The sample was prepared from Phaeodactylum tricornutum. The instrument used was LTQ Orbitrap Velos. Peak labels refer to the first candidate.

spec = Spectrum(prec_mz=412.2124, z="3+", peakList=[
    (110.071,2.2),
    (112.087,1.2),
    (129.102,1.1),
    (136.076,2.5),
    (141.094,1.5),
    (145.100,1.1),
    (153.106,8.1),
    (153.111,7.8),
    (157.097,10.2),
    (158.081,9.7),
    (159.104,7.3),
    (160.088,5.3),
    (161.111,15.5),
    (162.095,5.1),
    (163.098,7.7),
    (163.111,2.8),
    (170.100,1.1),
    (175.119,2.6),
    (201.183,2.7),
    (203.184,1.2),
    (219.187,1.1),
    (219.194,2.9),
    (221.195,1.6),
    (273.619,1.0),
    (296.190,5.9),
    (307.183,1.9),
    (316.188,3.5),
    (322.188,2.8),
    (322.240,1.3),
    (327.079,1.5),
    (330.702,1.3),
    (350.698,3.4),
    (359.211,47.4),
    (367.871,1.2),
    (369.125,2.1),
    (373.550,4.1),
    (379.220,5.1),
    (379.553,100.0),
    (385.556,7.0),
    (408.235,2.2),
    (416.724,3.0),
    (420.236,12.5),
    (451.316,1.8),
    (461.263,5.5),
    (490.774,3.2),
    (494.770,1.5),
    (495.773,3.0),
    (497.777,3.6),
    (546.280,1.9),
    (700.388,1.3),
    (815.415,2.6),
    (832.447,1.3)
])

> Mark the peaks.
y1 +R = 175.119 | y2 +F = 322.188 | y4 2+ +IR = 296.190 | b1 +[+304.2054]-D = 420.236 | y3-NH3 = 461.263 | y5-H3PO4 2+ = 330.702 | y6-H3PO4 2+ = 359.211 | b3-H3PO4 = 546.280 | b5-H3PO4 2+ = 408.235 | prec-H3PO4 3+ = 379.553 | imm R-NH3 = 112.087

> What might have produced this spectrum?
[+304.2054]-DGS[+79.9663]IRFR
Conf.: 0.99
Lower-ranked matches: -

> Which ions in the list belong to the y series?
y1, y2 and y4.

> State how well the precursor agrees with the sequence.
The m/z should be 412.2131 in theory, so the error is -1.6 ppm.